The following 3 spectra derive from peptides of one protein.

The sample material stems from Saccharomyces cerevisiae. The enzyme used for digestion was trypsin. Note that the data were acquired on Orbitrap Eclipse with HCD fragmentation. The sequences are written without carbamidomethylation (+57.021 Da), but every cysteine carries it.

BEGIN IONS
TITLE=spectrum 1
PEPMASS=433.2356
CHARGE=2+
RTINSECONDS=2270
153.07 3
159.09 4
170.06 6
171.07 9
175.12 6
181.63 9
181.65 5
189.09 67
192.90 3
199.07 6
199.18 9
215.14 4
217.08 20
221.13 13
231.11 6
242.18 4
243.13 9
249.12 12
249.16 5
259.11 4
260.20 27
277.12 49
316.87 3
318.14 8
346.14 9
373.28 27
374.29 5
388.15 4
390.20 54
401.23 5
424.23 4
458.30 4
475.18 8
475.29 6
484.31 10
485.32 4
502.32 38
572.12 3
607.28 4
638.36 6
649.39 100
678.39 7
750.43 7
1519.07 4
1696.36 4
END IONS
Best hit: DTFELIK (confidence 0.98)
Annotation:
  649.39 y5
  189.09 a2
  390.20 int(FEL)
  277.12 int(FE)
  502.32 y4
  260.20 y2
  373.28 y3
  217.08 b2
  221.13 int(TF-28)
  249.12 int(TF)
  484.31 y4-18
  243.13 int(EL)
  346.14 b3-18
  475.18 b4-18
  750.43 y6
  199.07 b2-18
  231.11 int(TF-18)
  424.23 prec-18(2+)
  242.18 y2-18
  259.11 int(FE-18)
  215.14 int(EL-28)

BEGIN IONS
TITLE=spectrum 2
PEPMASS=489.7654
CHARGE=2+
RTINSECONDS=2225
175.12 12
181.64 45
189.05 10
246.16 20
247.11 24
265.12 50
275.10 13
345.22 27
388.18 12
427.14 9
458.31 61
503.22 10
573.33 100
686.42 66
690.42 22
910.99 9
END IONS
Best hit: EYLDLVAR (confidence 0.99)
Annotation:
  573.33 y5
  686.42 y6
  458.31 y4
  265.12 a2
  345.22 y3
  246.16 y2
  275.10 b2-18
  388.18 b3-18
  175.12 y1
  503.22 b4-18

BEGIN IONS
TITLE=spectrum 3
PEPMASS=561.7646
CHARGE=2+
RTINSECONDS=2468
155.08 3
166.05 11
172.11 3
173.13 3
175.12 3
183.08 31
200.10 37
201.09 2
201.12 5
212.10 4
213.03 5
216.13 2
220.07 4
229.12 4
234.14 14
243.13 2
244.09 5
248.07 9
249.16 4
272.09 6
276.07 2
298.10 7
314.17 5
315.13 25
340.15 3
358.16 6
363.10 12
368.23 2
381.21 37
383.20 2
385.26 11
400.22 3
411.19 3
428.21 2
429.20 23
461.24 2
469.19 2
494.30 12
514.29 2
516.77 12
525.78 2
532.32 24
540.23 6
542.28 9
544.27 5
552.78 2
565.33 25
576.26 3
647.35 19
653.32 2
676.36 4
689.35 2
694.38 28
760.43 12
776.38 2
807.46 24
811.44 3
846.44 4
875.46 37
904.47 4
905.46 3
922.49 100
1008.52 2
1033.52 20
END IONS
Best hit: SCDLDFPLR (confidence 0.99)
Annotation:
  875.46 y7
  532.32 y4
  647.35 y5
  760.43 y6
  363.10 b3
  385.26 y3
  248.07 b2
  220.07 a2
  175.12 y1
  368.23 y3-17
Looks chimeric with: AQDLEAIFSK (2+), giving b2 200.10, y2 234.14, b3 315.13, y3 381.21, b4 428.21, y4 494.30, y5 565.33, y6 694.38, y7 807.46, y8 922.49

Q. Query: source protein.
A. Nucleoporin NUP84 (NUP84, P52891).

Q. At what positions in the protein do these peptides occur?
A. SCDLDFPLR (155-163), DTFELIK (626-632), EYLDLVAR (713-720).

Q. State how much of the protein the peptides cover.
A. 24 of 726 residues (3%).